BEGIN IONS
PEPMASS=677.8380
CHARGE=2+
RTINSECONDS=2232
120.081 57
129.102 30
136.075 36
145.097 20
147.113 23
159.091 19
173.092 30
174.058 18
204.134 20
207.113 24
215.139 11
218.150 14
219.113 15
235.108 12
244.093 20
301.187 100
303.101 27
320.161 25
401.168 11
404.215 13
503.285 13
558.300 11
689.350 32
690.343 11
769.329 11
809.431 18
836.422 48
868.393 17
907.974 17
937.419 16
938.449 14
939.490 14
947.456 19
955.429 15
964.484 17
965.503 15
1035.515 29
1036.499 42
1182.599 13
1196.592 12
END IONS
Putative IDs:
#1 [Acetyl]-MEIESHVSVPGK	almost certain, 98%
Mods: acetylation on the N-terminus
Calculated mass: 1353.6599 Da
Precursor mass error: +1.2 ppm
Explained intensity: 32%
Bonds covered: 9 of 11
Precursor neutral mass: 1353.661 Da
Peak labels:
147.113	y1+
204.134	y2+
301.187	y3+
939.490	y9+
174.058	b1+
303.101	b2+
769.329	b6+
868.393	b7+
955.429	b8+
129.102	y1-H2O+
937.419	b8-H2O+
Likely co-fragmented peptide: TAFAQFGEVADAK, charge 2, m/z 677.84; its peaks: b2+ 173.092, y2+ 218.150, b3+ 320.161, y4+ 404.215, y5+ 503.285, y7+ 689.350, y8+ 836.422, y10+ 1035.515

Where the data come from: The sample was prepared from Arabidopsis thaliana. Conditions of this sample: material: whole seedlings; time: 11 days old. The peptides result from digestion with trypsin. Mass spectrometer: Orbitrap Fusion Lumos. Fragmentation method: HCD.